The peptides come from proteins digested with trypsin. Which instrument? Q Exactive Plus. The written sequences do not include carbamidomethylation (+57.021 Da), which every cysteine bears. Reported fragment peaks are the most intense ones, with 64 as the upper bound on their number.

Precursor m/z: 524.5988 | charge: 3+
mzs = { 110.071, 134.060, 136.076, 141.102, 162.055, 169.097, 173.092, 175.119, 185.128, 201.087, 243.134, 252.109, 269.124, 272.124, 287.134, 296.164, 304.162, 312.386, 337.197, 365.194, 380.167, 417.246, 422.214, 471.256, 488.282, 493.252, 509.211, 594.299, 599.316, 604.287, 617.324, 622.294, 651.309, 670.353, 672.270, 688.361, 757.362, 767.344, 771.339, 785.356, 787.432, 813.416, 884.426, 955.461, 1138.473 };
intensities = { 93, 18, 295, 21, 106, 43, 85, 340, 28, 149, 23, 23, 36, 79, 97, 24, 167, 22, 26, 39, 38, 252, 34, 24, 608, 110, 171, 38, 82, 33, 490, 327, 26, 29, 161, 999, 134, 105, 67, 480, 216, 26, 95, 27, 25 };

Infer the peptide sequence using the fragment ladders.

The neutral mass calculated from the precursor m/z 524.5988 and charge 3+ is 1570.775 Da.

Here is the y series, read from the C-terminus and starting from water plus a proton (19.018):
y1 175.119: +156.101 = R
y2 304.162: +129.043 = E
y3 417.246: +113.084 = L/I
y4 488.282: +71.036 = A
y5 617.324: +129.042 = E
y6 688.361: +71.037 = A
y7 787.432: +99.071 = V
MH+ - last y ion: 784.35 = a stretch that the mass alone does not identify

We read the b series from the N-terminus, starting from a proton (1.007):
b? 365.194: +364.187 = a stretch that the mass alone does not identify
b? 422.214: +57.020 = G
b? 493.252: +71.038 = A
b? 622.294: +129.042 = E
b? 785.356: +163.062 = Y
b? 884.426: +99.070 = V
b? 955.461: +71.035 = A

Combined: {364.187}GAEYVAEALER. These steps give only the mass of each gap. Each L may be isoleucine.

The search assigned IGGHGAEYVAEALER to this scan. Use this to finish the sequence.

IGGH accounts for the 364.187 gap (calc. 364.186).
Total: 1570.774 Da calculated, 1570.775 Da from the precursor.

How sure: near certain
Interpreted peaks:
175.119 y1
304.162 y2
417.246 y3
488.282 y4
617.324 y5
688.361 y6
787.432 y7
365.194 b4
422.214 b5
493.252 b6
622.294 b7
785.356 b8
884.426 b9
955.461 b10
287.134 y2-NH3
471.256 y4-NH3
599.316 y5-H2O
670.353 y6-H2O
604.287 b7-H2O
767.344 b8-H2O
337.197 a4
594.299 a7
757.362 a8
173.092 internal AE-CO
185.128 internal AL
201.087 internal AE
243.134 internal LE
252.109 internal GGH
272.124 internal AEA
110.071 H immonium
136.076 Y immonium